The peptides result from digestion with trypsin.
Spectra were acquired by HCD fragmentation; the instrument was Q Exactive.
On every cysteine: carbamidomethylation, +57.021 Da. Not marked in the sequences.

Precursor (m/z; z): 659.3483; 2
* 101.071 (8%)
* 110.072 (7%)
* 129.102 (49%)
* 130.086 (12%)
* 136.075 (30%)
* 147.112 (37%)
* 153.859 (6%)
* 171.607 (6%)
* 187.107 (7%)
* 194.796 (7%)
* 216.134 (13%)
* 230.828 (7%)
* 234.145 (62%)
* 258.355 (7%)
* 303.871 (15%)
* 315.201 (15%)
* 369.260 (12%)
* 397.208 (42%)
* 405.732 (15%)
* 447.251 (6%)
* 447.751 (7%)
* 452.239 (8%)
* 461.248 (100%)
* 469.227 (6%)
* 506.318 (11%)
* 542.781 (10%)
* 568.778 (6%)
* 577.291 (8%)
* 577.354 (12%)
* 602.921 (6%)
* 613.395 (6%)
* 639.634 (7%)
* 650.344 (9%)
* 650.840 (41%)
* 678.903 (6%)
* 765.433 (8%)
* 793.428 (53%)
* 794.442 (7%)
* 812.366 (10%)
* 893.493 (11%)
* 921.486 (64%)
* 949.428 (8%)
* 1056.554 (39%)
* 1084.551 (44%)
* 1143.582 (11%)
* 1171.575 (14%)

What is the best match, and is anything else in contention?
RLVHASEQYSK - 0.99

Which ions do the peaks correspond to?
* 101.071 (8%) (immonium Q)
* 110.072 (7%) (immonium H)
* 129.102 (49%) (y1-H2O)
* 130.086 (12%) (y1-NH3)
* 136.075 (30%) (immonium Y)
* 147.112 (37%) (y1)
* 153.859 (6%) (?)
* 171.607 (6%) (?)
* 187.107 (7%) (?)
* 194.796 (7%) (?)
* 216.134 (13%) (y2-H2O)
* 230.828 (7%) (?)
* 234.145 (62%) (y2)
* 258.355 (7%) (?)
* 303.871 (15%) (?)
* 315.201 (15%) (?)
* 369.260 (12%) (b3)
* 397.208 (42%) (y3)
* 405.732 (15%) (?)
* 447.251 (6%) (?)
* 447.751 (7%) (?)
* 452.239 (8%) (b8-H2O^2)
* 461.248 (100%) (b8^2)
* 469.227 (6%) (?)
* 506.318 (11%) (b4)
* 542.781 (10%) (b9^2)
* 568.778 (6%) (?)
* 577.291 (8%) (b10-H2O^2)
* 577.354 (12%) (b5)
* 602.921 (6%) (?)
* 613.395 (6%) (?)
* 639.634 (7%) (?)
* 650.344 (9%) (parent-H2O^2)
* 650.840 (41%) (parent-NH3^2)
* 678.903 (6%) (?)
* 765.433 (8%) (a7)
* 793.428 (53%) (b7)
* 794.442 (7%) (?)
* 812.366 (10%) (?)
* 893.493 (11%) (a8)
* 921.486 (64%) (b8)
* 949.428 (8%) (y8)
* 1056.554 (39%) (a9)
* 1084.551 (44%) (b9)
* 1143.582 (11%) (y10-H2O)
* 1171.575 (14%) (b10)

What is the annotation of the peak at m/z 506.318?
The identity of the m/z 506.318 peak is b4: the first 4 residues (RLVH), charge 1+.

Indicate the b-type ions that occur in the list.
b3, b4, b5, b7, b8, b9 and b10.